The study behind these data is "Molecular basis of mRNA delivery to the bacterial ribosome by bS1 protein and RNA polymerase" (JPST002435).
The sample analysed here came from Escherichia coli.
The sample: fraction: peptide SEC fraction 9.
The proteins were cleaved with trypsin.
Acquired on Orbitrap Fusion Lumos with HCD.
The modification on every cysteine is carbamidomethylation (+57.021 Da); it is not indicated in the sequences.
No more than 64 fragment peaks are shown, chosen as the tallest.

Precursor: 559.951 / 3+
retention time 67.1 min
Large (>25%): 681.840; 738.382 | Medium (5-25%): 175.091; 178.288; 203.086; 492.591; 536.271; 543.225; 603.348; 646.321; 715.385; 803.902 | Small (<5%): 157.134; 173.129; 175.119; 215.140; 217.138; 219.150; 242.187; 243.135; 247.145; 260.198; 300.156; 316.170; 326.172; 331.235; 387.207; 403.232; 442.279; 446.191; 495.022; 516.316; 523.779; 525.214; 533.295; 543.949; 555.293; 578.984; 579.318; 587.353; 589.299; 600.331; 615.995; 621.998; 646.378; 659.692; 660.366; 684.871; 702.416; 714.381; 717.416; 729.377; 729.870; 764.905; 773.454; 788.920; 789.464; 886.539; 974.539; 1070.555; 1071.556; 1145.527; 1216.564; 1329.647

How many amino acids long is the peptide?
15 amino acid residues.

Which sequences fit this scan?
AMLANMRDELSDALK [almost certain, 99%]

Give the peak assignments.
- y2, 260.198
- y3, 331.235
- y5, 533.295
- y6, 646.378
- y9++, 523.779
- y10++, 589.299
- y11++, 646.321
- y12++, 681.840
- y13++, 738.382
- y13+++, 492.591
- y14++, 803.902
- y14+++, 536.271
- b2, 203.086
- b3, 316.170
- b4, 387.207
- y2-H2O, 242.187
- y13-H2O++, 729.377
- y13-NH3++, 729.870
- a2, 175.091
- internal EL-CO, 215.140
- internal EL, 243.135
- internal DAL, 300.156